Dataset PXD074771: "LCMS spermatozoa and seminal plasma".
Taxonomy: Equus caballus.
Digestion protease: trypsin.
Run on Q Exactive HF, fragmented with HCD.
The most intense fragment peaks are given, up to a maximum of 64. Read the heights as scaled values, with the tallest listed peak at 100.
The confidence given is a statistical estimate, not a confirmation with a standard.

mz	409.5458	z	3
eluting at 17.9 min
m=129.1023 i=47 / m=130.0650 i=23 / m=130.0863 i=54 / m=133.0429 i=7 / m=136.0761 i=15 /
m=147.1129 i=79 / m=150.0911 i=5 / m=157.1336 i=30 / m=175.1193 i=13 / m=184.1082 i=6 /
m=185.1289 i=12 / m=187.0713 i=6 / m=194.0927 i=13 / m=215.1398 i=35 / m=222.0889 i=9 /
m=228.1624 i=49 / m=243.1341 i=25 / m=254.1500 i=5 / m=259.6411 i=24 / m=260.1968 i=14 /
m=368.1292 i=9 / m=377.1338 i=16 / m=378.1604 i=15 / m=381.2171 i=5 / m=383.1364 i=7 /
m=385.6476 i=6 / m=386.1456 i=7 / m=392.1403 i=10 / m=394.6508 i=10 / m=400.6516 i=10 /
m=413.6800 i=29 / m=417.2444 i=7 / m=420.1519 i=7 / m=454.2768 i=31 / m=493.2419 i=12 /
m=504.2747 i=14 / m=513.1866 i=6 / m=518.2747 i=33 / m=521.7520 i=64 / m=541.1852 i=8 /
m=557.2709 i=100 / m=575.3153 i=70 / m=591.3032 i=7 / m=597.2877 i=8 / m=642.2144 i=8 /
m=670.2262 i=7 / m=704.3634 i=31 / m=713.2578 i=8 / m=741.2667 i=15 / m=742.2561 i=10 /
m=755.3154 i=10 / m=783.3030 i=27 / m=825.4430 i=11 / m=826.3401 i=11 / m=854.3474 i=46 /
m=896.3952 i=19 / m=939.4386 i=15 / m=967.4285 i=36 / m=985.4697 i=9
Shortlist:
1. IAGC(+57.02)EH(+57.02)ELLK - 45%
2. IAGC(+57.02)E(+57.02)HELLK - 15%
3. IAGC(+57.02)EHE(+57.02)LLK - 15%
4. anything else - 25%
Neutral mass: 1225.616 Da
Peak identities for the leading candidate: 557.2709 is y9^2, 147.1129 is y1, 521.7520 is y8^2, 130.0863 is y1-NH3, 129.1023 is y1-H2O, 854.3474 is b7, 967.4285 is b8, 157.1336 is a2, 939.4386 is a8, 260.1968 is y2, 493.2419 is y7^2, 185.1289 is b2, 825.4430 is y6, 985.4697 is y7, 541.1852 is internal-GC(+57.02)EH(+57.02), 133.0429 is imm. C(cam)